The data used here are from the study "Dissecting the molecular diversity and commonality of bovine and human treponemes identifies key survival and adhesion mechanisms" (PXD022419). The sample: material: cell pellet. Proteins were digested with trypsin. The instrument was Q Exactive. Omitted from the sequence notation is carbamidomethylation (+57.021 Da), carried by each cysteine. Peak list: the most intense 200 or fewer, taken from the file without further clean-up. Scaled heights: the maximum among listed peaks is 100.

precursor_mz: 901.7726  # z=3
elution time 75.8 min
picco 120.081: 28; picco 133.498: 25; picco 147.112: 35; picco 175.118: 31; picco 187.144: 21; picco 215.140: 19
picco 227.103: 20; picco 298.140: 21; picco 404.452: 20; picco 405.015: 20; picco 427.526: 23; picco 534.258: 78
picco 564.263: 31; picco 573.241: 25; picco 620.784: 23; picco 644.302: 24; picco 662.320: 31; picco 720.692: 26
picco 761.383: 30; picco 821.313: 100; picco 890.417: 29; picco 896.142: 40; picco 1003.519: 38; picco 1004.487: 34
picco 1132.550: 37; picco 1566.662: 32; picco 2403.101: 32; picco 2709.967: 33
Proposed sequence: DGYHQGYPNLVLDVELEVQGTGSGR
Certainty: strong, 90%
Mods: none | Chemical formula: C117H179N33O41 | Calculated mass: 2702.2936 Da | Error: +0.9 ppm | Matched intensity: 47% | Cleavages seen: 9 of 24 | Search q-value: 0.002 | Neutral mass: 2702.296 Da | Residues whose order the peaks leave open: D1-Y7, P8-L10, V11-V14, G20-G24
Peak assignments: y1 +R = 175.12; y6 = 534.26; y7 +Q = 662.32; y8 +V = 761.38; y9 +E = 890.42; y10 +L = 1003.52; y11 +E = 1132.55; b7 = 821.31; b10^2 +PNL = 573.24; y7-H2O = 644.30